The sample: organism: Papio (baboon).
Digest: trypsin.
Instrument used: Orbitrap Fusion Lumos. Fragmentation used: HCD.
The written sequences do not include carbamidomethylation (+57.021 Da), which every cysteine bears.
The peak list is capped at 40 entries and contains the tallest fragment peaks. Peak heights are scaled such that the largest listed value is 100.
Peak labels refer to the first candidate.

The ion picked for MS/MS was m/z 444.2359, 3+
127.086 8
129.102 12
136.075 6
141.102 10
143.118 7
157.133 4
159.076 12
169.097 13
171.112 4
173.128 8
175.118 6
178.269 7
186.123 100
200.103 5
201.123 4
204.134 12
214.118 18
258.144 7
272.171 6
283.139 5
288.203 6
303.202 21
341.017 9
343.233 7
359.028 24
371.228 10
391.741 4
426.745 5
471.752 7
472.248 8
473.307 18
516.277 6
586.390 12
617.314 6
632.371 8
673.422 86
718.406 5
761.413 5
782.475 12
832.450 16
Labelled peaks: 175.12 (y1) | 632.37 (y5) | 761.41 (y6) | 832.45 (y7) | 516.28 (y9^2) | 471.75 (y8-H2O^2) | 472.25 (y8-NH3^2) | 159.08 (a2)
Candidates: {"DAIAQAETDLKR": "fairly confident"}
Molecular formula: C55H95N17O21
Monoisotopic mass: 1329.6888 Da
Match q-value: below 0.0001
Protein: Calcium uniporter protein (MCU, A0A096P4Q7)
Position in protein: 322-333
Measured neutral mass: 1329.686 Da
Order not fixed by the main ion series: D1-I3, A4-Q5, T8-K11